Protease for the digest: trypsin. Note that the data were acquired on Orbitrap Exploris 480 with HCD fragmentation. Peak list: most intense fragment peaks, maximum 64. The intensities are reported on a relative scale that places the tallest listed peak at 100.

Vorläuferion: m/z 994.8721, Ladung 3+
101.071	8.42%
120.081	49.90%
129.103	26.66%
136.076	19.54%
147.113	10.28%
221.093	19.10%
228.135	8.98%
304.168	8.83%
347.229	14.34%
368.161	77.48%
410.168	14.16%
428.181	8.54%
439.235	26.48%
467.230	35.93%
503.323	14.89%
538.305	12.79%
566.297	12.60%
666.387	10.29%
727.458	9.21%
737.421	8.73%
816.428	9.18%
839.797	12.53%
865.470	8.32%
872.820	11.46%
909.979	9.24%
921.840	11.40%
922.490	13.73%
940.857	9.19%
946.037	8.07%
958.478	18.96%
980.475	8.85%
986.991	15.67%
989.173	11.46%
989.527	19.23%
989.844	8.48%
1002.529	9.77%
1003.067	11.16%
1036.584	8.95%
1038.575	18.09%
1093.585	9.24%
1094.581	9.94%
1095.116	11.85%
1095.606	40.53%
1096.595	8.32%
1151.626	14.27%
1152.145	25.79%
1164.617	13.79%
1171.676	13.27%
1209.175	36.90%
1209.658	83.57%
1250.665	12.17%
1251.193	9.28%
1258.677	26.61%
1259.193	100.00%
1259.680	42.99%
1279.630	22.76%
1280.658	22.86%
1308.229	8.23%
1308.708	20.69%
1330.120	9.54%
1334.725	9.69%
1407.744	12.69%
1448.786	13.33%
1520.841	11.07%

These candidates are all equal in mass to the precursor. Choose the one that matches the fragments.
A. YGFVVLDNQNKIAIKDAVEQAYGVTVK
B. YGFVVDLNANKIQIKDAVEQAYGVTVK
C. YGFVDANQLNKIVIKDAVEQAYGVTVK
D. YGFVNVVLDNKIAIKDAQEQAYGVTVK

B = YGFVVDLNANKIQIKDAVEQAYGVTVK. Matched b and y ions per candidate: 20 for A, 22 for B, 17 for C and 12 for D.

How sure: near certain, 99%
Peak assignments: 368.161 = b3; 120.081 = imm. F; 1209.175 = y22^2+; 467.230 = b4; 129.103 = y1-H2O; 1258.677 = y23^2+; 439.235 = a4; 1279.630 = y12; 136.076 = imm. Y; 221.093 = b2; 503.323 = y5; 347.229 = y3; 1151.626 = y21^2+; 1164.617 = y11; 538.305 = a5; 1407.744 = y13; 566.297 = b5; 1095.116 = y20^2+; 1520.841 = y14; 666.387 = y6; 147.113 = y1; 1094.581 = y10 13C; 1334.725 = b12; 909.979 = b16^2+; 1093.585 = y10; 816.428 = y15-NH3^2+; 304.168 = int(GFV); 737.421 = y7; 101.071 = imm. Q; 865.470 = y8; 1308.229 = y24^2+